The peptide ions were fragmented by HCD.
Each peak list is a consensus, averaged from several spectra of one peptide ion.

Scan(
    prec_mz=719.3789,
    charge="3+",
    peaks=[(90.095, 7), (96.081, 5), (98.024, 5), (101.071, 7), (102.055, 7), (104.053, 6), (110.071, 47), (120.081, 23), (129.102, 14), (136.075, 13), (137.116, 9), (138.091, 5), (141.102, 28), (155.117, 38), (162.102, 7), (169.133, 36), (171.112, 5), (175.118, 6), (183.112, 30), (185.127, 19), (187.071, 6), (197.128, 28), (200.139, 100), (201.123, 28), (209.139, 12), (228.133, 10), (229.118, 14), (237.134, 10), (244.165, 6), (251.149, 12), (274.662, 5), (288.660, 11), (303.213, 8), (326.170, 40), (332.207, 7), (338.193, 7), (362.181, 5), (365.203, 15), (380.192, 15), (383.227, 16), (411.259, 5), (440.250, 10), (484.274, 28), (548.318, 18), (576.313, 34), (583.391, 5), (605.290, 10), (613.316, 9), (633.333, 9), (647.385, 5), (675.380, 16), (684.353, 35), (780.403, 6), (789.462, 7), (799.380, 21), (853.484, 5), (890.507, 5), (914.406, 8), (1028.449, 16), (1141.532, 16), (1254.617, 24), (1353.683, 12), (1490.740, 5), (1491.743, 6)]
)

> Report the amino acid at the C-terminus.
Arginine, symbol R.

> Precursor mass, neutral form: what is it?
It comes to 2155.115 Da, via (m/z − 1.00728) × 3.

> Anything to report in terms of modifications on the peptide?
Yes. Present: a heavy SILAC label on R19.

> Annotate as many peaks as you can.
E immonium	102.055
H immonium	110.071
PV-CO internal	169.133
y_3-H2O++	183.112
y_1	185.127
DA internal	187.071
PV internal	197.128
a_2	200.139
VE-CO internal	201.123
HV-CO internal	209.139
b_2	228.133
VE internal	229.118
HV internal	237.134
LH internal	251.149
PVE internal	326.170
ELH-H2O internal	362.181
ELH internal	380.192
y_3	383.227
y_4	484.274
PVELH internal	576.313
y_5	613.316
PVELHV internal	675.380
y_6	684.353
y_7	799.380
y_8	914.406
y_9	1028.449
y_10	1141.532
y_11	1254.617
y_12	1353.683
y_13	1490.740
y_13 isotope	1491.743

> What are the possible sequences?
NIPVELHVLLNDDAETPTR[Label:13C(6)15N(4)], almost certain, 99%